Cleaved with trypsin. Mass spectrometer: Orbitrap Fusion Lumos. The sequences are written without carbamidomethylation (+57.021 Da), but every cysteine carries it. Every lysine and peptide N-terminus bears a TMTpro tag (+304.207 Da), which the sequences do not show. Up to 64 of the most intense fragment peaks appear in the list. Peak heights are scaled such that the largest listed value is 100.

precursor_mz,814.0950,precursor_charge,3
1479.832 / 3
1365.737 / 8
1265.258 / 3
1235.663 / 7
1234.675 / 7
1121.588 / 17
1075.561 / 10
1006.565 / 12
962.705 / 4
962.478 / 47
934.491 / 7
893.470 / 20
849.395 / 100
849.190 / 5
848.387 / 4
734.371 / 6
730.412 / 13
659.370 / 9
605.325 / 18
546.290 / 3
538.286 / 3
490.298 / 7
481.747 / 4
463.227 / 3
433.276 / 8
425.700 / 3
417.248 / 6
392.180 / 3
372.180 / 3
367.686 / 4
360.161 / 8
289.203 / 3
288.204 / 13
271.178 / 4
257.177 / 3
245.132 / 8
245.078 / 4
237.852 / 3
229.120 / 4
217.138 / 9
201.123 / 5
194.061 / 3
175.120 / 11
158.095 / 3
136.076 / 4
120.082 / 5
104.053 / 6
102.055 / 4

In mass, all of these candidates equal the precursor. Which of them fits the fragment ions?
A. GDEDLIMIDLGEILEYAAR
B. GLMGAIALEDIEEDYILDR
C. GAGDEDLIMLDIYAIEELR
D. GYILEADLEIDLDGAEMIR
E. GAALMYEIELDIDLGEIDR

C, GAGDEDLIMLDIYAIEELR. Compare the matched b and y ions: 1 for A, 1 for B, 17 for C, 2 for D and 2 for E.

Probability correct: 0.99
Annotated peaks: b6 (849.40), b7 (962.48), y7 (893.47), b4 (605.33), y9 (1121.59), y6 (730.41), y2 (288.20), y8 (1006.57), y1 (175.12), b8 (1075.56), int IM-CO (217.14), y5 (659.37), int MLD (360.16), b2 (433.28), int IM (245.13), y10 (1234.68), a7 (934.49), b3 (490.30), Imm-M (104.05), b5 (734.37), y3 (417.25), int DL-CO (201.12), Imm-Y (136.08), int DL (229.12), int DE (245.08), y2-NH3 (271.18), Imm-E (102.06), y4 (546.29), int IEE (372.18), y1-NH3 (158.10)